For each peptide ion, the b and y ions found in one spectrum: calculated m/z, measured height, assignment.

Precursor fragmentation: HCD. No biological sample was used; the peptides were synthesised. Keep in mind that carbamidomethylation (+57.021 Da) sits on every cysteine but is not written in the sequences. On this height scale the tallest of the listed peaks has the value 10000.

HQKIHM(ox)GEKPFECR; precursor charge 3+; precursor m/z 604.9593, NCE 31
175.119 (rel. int. 700) (y1), 266.125 (rel. int. 3401) (b2), 322.685 (rel. int. 600) (b5^2), 335.150 (rel. int. 2100) (y2), 354.660 (rel. int. 1899) (y5^2),
394.220 (rel. int. 700) (b3), 418.708 (rel. int. 800) (y6^2), 489.235 (rel. int. 1300) (b8^2), 553.282 (rel. int. 3601) (b9^2), 585.258 (rel. int. 1400) (y9^2),
611.261 (rel. int. 600) (y4), 644.363 (rel. int. 800) (b5), 653.787 (rel. int. 1500) (y10^2), 708.313 (rel. int. 10000) (y5), 710.329 (rel. int. 1600) (y11^2),
739.864 (rel. int. 700) (b12^2), 774.377 (rel. int. 5200) (y12^2), 791.398 (rel. int. 600) (b6), 836.408 (rel. int. 1500) (y6), 838.406 (rel. int. 2900) (y13^2),
977.462 (rel. int. 500) (b8), 1022.472 (rel. int. 2100) (y8)

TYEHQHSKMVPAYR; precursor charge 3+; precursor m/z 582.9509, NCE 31
175.119 (rel. int. 2000) (y1), 253.640 (rel. int. 1600) (y4^2), 265.118 (rel. int. 1801) (b2), 394.161 (rel. int. 400) (b3), 398.672 (rel. int. 400) (b6^2),
409.219 (rel. int. 600) (y3), 432.742 (rel. int. 400) (y7^2), 476.258 (rel. int. 1200) (y8^2), 506.272 (rel. int. 10000) (y4), 531.220 (rel. int. 800) (b4),
544.787 (rel. int. 700) (y9^2), 571.756 (rel. int. 2800) (b9^2), 605.341 (rel. int. 2900) (y5), 608.816 (rel. int. 600) (y10^2), 621.290 (rel. int. 2200) (b10^2),
659.278 (rel. int. 1000) (b5), 677.346 (rel. int. 4099) (y11^2), 705.335 (rel. int. 500) (b12^2), 736.381 (rel. int. 5000) (y6), 741.867 (rel. int. 5698) (y12^2),
796.337 (rel. int. 700) (b6), 823.399 (rel. int. 2200) (y13^2), 864.476 (rel. int. 1000) (y7), 951.508 (rel. int. 1300) (y8), 1088.567 (rel. int. 1400) (y9),
1216.625 (rel. int. 500) (y10)

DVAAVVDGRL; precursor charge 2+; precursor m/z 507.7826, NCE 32
215.103 (rel. int. 7798) (b2), 286.140 (rel. int. 7300) (b3), 329.698 (rel. int. 400) (y6^2), 345.224 (rel. int. 6001) (y3), 357.177 (rel. int. 4299) (b4),
456.245 (rel. int. 600) (b5), 460.251 (rel. int. 3799) (y4), 559.320 (rel. int. 9399) (y5), 658.388 (rel. int. 7998) (y6), 729.425 (rel. int. 7202) (y7),
800.462 (rel. int. 10000) (y8)